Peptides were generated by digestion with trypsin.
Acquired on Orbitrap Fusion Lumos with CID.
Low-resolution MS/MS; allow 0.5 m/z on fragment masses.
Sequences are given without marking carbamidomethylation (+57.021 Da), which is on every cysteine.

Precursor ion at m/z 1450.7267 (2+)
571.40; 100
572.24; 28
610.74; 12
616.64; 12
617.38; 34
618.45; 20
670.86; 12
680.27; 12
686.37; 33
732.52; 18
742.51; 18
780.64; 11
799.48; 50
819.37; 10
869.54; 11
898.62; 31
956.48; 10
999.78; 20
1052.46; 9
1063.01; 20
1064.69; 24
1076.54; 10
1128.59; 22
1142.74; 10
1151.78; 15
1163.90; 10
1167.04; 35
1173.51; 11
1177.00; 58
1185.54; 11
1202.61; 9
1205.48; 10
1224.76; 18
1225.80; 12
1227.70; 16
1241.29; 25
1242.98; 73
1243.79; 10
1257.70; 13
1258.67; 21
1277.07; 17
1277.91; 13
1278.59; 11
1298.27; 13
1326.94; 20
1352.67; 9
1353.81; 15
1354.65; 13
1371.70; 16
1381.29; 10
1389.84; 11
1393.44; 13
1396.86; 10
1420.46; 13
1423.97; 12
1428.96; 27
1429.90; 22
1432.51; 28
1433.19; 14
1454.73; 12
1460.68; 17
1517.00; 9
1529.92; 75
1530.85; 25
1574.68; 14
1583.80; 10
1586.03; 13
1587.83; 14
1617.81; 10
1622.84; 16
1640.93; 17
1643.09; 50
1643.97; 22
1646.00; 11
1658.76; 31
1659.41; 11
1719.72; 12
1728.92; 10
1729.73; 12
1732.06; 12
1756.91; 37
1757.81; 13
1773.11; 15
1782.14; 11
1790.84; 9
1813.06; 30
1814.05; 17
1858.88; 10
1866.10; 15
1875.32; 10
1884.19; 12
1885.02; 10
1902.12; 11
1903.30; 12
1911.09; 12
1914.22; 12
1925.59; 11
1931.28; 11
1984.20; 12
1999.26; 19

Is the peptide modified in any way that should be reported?
Modifications to report: none.

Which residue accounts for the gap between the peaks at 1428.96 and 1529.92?
A gap of 100.96 fits threonine (T), residue mass 101.05.

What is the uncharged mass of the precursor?
2899.439 Da = 2 × (m/z − 1.00728).

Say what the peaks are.
571.40  y5
686.37  y6 +D
799.48  y7 +L
898.62  y8 +V
999.78  y9 +T
1242.98  y11 +NE
1428.96  y12 +W
1529.92  y13 +T
1643.09  y14 +L
1813.06  y16 +GL
1999.26  y18 +GE
1393.44  y26 2+
1258.67  b13
1371.70  b14 +L
1658.76  b16 +TW
1902.12  b18 +NE
1224.76  y11-H2O
1353.81  b14-H2O
1454.73  b15-H2O
1640.93  b16-H2O
1128.59  y10 or b12-NH3
572.24  y5 isotope
1225.80  y11-H2O isotope
1243.79  y11 isotope
1429.90  y12 isotope
1530.85  y13 isotope
1643.97  y14 isotope
1814.05  y16 isotope
1903.30  b18 isotope

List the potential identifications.
DSQGDVVNSGEGLLTWNETVLDPSVIR
Confidence in the match: confident, 99%

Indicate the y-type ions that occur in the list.
y5, y6, y7, y8, y9, y11, y12, y13, y14, y16, y18 and y26.

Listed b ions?
b13, b14, b16 and b18.

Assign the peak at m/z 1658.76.
m/z: 1658.76 | Ion: b16 | Description: the first 16 residues (DSQGDVVNSGEGLLTW), charge 1+

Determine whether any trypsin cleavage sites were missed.
It has none.